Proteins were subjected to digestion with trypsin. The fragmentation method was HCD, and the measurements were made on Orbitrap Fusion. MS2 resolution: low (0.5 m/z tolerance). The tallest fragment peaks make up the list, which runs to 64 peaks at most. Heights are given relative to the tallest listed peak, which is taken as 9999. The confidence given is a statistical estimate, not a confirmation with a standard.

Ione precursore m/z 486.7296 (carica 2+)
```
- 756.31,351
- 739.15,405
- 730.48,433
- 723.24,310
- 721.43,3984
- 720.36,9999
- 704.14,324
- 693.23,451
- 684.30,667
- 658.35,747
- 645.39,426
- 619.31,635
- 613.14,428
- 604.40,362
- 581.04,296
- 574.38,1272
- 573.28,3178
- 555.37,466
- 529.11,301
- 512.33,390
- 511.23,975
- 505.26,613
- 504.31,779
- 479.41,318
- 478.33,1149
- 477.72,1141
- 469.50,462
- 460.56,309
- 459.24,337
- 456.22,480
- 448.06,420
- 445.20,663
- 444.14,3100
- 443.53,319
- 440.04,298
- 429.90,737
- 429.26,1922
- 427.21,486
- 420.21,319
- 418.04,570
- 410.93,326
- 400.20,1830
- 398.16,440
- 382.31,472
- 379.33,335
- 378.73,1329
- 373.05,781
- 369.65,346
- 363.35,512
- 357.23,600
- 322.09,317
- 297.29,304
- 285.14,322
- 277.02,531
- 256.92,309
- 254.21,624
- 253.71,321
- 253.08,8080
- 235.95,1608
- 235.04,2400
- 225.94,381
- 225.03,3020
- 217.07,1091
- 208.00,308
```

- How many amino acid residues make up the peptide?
  8 residues.

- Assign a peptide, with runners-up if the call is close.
  DHFEARPT
Probability correct: 99%

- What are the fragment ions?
  217.07: y2
225.03: a2
235.04: b2-H2O
253.08: b2
378.73: b6++
400.20: b3
429.26: y7++
444.14: y4
445.20: y4 13C
477.72: parent-H2O++
511.23: b4-H2O
512.33: b4-H2O 13C
529.11: b4
573.28: y5
574.38: y5 13C
720.36: y6
721.43: y6 13C
756.31: b6

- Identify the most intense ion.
  m/z 720.36 represents y6, namely the last 6 residues (FEARPT), charge 1+.

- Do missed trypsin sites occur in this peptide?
  No site was missed.